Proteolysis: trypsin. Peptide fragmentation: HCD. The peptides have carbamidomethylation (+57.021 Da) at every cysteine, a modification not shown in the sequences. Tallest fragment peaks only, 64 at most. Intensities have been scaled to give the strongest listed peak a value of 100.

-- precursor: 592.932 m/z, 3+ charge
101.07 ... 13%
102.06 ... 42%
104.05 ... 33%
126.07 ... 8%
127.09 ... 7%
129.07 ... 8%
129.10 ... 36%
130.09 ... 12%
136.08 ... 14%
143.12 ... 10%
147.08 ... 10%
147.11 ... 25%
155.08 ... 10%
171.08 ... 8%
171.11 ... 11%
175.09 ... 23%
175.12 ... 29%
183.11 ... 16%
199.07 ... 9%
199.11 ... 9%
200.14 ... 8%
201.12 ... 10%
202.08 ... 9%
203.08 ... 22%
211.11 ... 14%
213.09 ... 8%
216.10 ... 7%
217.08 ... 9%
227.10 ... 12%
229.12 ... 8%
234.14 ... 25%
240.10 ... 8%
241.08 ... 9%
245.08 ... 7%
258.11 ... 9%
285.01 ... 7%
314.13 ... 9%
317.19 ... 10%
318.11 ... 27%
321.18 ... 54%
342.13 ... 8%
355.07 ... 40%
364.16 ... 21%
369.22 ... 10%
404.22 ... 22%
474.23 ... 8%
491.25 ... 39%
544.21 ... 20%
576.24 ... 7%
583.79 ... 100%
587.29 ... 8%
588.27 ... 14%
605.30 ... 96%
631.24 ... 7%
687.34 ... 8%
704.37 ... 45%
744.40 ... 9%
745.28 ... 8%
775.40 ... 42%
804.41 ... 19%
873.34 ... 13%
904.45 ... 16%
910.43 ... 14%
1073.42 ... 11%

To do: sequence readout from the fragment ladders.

At charge 3+, a precursor m/z of 592.932 gives a neutral mass of 1775.774 Da.

With water plus a proton (19.018) as the starting point, the y ladder from the C-terminus reads:
y1 175.12: +156.10 = R
y3 317.19: +142.07 = a gap consistent with A + A
y4 404.22: +87.03 = S
y5 491.25: +87.03 = S
y6 605.30: +114.05 = N
y7 704.37: +99.07 = V
y8 775.40: +71.03 = A
y9 904.45: +129.05 = E
Remaining mass between the last y ion and MH+: 872.33 = a gap (residues unknown)

Here is the b series, read from the N-terminus and starting from a proton (1.007):
b2 203.08: +202.07 = a gap consistent with A + M, or D + S
b3 318.11: +115.03 = D
b5 544.21: +226.10 = a gap consistent with E + P
b6 631.24: +87.03 = S
b7 745.28: +114.04 = N
b8 873.34: +128.06 = Q
b10 1073.42: +200.08 = a gap consistent with A + E

These singly charged ions give only part of the sequence: {202.07}D{226.10}SNQEAVNSS{142.07}R.

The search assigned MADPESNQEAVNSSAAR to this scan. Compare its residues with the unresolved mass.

The gap of 202.07 is MA, calculated 202.078.
The gap of 226.10 is PE, calculated 226.095.
The gap of 142.07 is AA, calculated 142.074.
Whole peptide: calculated 1775.774 Da, measured 1775.774.

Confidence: secure
Interpreted peaks:
  175.12 y1
  317.19 y3
  404.22 y4
  491.25 y5
  605.30 y6
  704.37 y7
  775.40 y8
  904.45 y9
  203.08 b2
  318.11 b3
  544.21 b5
  631.24 b6
  745.28 b7
  873.34 b8
  1073.42 b10
  474.23 y5-NH3
  587.29 y6-H2O
  588.27 y6-NH3
  687.34 y7-NH3
  175.09 a2
  143.12 internal AV-CO
  171.11 internal AV
  199.07 internal ES-H2O
  199.11 internal PE-CO
  202.08 internal SN
  213.09 internal DP
  217.08 internal ES
  227.10 internal PE
  240.10 internal QE-H2O
  258.11 internal QE
  314.13 internal PES
  342.13 internal DPE
  101.07 imm. Q
  102.06 imm. E
  104.05 imm. M